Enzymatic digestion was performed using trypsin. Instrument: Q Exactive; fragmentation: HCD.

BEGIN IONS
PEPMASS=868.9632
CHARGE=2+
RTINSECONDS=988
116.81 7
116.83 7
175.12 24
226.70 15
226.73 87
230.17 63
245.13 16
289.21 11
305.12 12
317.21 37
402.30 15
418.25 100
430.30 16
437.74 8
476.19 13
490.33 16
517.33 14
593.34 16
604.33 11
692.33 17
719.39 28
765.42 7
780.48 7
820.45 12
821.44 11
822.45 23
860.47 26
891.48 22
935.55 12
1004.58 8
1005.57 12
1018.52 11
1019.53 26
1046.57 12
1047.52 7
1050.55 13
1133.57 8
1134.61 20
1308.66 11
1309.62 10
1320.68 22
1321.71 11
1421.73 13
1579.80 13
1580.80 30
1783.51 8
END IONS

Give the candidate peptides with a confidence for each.
[TMT6plex]-SLSSDTALEADGVSR [0.99]

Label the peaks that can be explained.
y4 418.25; tag ion 230.17; b1 317.21; b5 719.39; p-NH3²⁺ 860.47; y1 175.12; b7 891.48; y2-NH3 245.13; b2 430.30; a2 402.30; b3 517.33; b6 820.45; y10 1018.52; a1 289.21; y6 604.33; b6 13C 821.44; b8 1004.58

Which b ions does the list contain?
b1, b2, b3, b5, b6, b7 and b8.

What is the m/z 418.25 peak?
The ion y4 gives the peak at m/z 418.25; it corresponds to the last 4 residues (GVSR), charge 1+.

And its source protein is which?
Anthranilate phosphoribosyltransferase (At1g70570, F4I5H7), residues 520 to 534; it is shared, with other genes numbering 2.

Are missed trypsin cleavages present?
Zero missed sites.